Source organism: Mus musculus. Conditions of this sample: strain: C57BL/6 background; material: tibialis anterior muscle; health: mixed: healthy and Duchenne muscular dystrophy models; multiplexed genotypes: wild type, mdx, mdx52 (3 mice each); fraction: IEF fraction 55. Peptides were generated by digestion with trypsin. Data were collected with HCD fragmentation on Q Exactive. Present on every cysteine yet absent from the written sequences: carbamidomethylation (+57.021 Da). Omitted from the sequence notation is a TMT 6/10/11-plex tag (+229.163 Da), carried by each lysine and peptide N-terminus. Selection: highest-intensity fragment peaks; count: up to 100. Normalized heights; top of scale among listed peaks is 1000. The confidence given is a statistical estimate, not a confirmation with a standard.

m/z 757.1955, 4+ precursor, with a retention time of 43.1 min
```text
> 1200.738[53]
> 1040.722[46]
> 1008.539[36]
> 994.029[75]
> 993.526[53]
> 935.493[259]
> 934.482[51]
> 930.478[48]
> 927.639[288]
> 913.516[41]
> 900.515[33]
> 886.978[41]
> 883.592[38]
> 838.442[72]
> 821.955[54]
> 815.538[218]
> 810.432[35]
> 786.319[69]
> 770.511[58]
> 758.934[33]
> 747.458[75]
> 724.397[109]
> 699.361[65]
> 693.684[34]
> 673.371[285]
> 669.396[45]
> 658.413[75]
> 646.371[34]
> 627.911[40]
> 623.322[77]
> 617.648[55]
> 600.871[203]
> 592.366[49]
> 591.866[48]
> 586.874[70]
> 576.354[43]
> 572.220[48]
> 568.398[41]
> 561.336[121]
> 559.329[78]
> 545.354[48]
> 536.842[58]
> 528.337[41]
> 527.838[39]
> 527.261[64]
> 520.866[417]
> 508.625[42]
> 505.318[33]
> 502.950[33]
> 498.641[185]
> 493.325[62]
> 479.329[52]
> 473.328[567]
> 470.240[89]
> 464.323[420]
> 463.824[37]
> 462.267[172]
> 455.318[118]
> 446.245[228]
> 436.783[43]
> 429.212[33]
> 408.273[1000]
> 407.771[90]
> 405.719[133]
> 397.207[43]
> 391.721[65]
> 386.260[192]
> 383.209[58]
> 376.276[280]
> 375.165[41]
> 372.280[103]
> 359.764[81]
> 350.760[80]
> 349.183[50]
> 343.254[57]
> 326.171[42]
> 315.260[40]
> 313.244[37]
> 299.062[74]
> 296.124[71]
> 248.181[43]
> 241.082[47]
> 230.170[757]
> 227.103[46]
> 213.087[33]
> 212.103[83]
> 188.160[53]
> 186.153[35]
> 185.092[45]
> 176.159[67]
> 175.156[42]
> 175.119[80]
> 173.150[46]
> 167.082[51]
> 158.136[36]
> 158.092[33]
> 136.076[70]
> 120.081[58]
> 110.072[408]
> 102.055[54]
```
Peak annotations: 376.28 y1 +K, 473.33 y2 +P, 927.64 y4 +PK, 464.32 y4++, 1040.72 y5 +I, 520.87 y5++, 627.91 y7++ +VD, 913.52 y12++, 343.25 b1 +L, 350.76 b2++ +K, 815.54 b3 +N(deam), 408.27 b3++, 436.78 b4++ +G, 493.33 b5++ +L, 536.84 b6++ +S, 1200.74 b7 +Q, 600.87 b7++, 821.96 b11++, 993.53 b14++ +EVD, 455.32 y2-H2O, 527.84 b6-H2O++, 591.87 b7-H2O++, 315.26 a1, 326.17 int. DIP, 568.40 int. IPK, 572.22 int. PSEEE, 102.06 Imm-E, 230.17 intact tag, 528.34 b6-H2O++ isotope, 592.37 b7-H2O++ isotope, 994.03 b14++ isotope
Shortlist:
1) LKN(deam)GLSQPSEEEVDIPKPK (confidence 0.99)
Modifications: deamidation on N3
Molecular formula: C124[13C]16H233N27[15N]4O41
Calculated mass: 3024.7518 Da
Precursor mass error: +0.3 ppm
Explained intensity: 50%
Backbone bonds with an ion: 13 of 18
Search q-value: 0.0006
Protein: Nucleolar RNA helicase 2 (Ddx21, Q9JIK5)
Taxon: Mus musculus
Precursor neutral mass: 3024.753 Da
Residues whose order the peaks leave open: P8-E11, V13-D14, P16-K17